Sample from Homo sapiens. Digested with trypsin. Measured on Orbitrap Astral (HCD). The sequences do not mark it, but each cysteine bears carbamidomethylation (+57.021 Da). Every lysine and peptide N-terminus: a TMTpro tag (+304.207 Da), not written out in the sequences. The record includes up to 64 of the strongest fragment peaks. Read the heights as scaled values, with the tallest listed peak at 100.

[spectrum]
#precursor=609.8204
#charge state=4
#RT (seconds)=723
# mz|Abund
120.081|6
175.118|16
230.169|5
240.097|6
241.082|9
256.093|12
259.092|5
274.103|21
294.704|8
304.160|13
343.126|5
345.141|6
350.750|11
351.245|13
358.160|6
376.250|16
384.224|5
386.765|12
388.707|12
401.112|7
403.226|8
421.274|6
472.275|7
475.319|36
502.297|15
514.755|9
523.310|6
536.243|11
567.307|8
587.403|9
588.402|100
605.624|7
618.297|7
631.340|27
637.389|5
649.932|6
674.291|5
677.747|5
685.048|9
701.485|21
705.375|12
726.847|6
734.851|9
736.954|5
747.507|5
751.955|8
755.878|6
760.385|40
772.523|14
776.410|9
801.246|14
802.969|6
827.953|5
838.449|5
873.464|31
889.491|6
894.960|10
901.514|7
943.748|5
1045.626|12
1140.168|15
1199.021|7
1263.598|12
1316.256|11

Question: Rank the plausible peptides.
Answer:
1. AVLLASDAQECTLEEVVER | 0.99

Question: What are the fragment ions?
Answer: 175.12 -> y1, 304.16 -> y2, 403.23 -> y3, 502.30 -> y4, 631.34 -> y5, 760.39 -> y6, 873.46 -> y7, 376.25 -> b1, 475.32 -> b2, 588.40 -> b3, 701.49 -> b4, 772.52 -> b5, 1045.63 -> b8, 241.08 -> EE-H2O internal, 256.09 -> ASD-H2O internal, 259.09 -> EE internal, 274.10 -> ASD internal, 345.14 -> ASDA internal, 358.16 -> EEV internal